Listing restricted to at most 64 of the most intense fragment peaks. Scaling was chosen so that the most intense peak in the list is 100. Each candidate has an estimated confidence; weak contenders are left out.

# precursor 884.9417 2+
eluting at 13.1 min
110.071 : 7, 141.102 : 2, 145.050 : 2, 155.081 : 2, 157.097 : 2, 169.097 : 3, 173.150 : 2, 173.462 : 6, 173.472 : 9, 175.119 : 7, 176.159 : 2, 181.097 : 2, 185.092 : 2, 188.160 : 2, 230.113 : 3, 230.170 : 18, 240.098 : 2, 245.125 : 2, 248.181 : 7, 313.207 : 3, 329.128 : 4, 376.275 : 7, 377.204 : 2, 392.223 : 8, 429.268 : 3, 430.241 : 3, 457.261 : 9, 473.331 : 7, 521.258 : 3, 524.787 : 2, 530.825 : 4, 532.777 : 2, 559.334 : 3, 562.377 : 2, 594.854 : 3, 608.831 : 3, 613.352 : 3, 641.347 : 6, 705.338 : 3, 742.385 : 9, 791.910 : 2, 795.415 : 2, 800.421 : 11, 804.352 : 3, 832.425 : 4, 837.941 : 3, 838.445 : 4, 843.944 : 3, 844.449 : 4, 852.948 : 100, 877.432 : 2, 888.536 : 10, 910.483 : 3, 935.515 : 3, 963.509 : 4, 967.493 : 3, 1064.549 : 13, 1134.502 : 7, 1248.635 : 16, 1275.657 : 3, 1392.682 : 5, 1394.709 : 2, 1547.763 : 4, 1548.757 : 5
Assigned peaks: 175.119 [y1 +R], 430.241 [y4 +PAS], 742.385 [y8], 910.483 [y10 +PA], 967.493 [y11 +G], 1064.549 [y12 +P], 532.777 [y12++], 1248.635 [y14 +PS], 1392.682 [y16 +GS], 377.204 [b1 +[TMT6plex]-M[Oxidation]], 521.258 [b3 +GS], 705.338 [b5 +PS], 245.125 [y2-NH3], 795.415 [y9-H2O], 457.261 [b3-CH4SO], 641.347 [b5-CH4SO], 963.509 [b9-CH4SO], 1275.657 [b13-CH4SO], 852.948 [p-CH4SO++], 230.170 [cleaved tag]
Assignment: [TMT6plex]-M[Oxidation]GSPSPGPAPGSAPASR (0.90)
Modified residues: a TMT 6/10/11-plex tag on the N-terminus and oxidation on M1
Formula: C71[13C]4H122N21[15N]O25S
Precursor error: -5.0 ppm
Cleavages seen: 8 of 16
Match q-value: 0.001
From protein: AMP deaminase (CTHT_0003200, G0RZJ7)
Neutral mass: 1767.869 Da
Residues whose order the peaks leave open: G2-S3, P4-S5, P8-A9, P10-A13, P14-S16

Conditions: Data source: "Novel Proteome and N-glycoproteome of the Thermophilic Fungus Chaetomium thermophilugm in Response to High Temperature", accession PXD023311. Source species: Thermochaetoides thermophila. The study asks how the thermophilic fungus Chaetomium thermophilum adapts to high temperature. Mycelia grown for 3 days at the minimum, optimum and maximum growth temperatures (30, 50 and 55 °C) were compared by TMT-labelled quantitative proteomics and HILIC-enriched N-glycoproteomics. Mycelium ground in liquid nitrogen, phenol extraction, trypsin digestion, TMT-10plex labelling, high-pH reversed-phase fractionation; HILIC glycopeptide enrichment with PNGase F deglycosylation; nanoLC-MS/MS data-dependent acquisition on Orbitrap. Experimental condition: strain: CGMCC 3.17990; material: mycelium; medium: CCM medium; time: 3 days growth; temperature: 30, 50 and 55 °C mixed in one TMT set; fraction: 3. Digestion: trypsin. The instrument was Q Exactive Plus, and the fragmentation method was HCD.